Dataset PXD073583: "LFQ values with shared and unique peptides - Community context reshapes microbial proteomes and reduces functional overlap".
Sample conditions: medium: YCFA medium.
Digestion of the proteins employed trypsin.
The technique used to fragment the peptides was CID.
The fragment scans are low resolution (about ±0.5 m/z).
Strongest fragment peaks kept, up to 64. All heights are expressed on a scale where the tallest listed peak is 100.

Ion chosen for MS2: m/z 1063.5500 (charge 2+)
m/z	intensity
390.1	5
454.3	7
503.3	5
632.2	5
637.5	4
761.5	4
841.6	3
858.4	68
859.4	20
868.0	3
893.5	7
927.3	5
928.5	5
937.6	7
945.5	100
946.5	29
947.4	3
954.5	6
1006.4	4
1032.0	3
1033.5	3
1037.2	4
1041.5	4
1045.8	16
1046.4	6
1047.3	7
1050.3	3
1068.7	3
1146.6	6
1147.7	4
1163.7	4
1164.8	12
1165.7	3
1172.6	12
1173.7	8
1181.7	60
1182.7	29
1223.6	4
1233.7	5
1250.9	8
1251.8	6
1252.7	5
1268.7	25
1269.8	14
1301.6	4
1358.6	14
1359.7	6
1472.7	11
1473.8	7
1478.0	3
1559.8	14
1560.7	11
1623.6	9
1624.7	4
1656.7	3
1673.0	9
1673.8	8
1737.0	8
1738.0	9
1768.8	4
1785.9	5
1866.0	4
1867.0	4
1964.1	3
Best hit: NLIILSNGENISPEEIENK
Confidence in the match: 99%
Modified residues: none | Molecular formula: C91H152N24O34 | Matched intensity: 84% | Bond coverage: 14 of 18 | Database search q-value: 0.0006 | Observed mass: 2125.085 Da
Fragment ions:
mz,ion
390.1,y3
503.3,y4
632.2,y5
761.5,y6
858.4,y7
945.5,y8
1172.6,y10
1301.6,y11
1358.6,y12
1472.7,y13
1559.8,y14
1673.0,y15
1785.9,y16
893.5,y16++
454.3,b4
954.5,b9
1181.7,b11
1268.7,b12
1623.6,b15
1737.0,b16
1866.0,b17
928.5,y8-NH3
1041.5,y9-NH3
1768.8,y16-NH3
637.5,b6-NH3
937.6,b9-NH3
1163.7,b11-H2O
1164.8,b11-NH3
859.4,y7 M+1
946.5,y8 M+1
1165.7,b11-NH3 M+1
1173.7,y10 M+1
1182.7,b11 M+1
1269.8,b12 M+1
1359.7,y12 M+1
1473.8,y13 M+1
1560.7,y14 M+1
1624.7,b15 M+1
1673.8,y15 M+1
1738.0,b16 M+1
1867.0,b17 M+1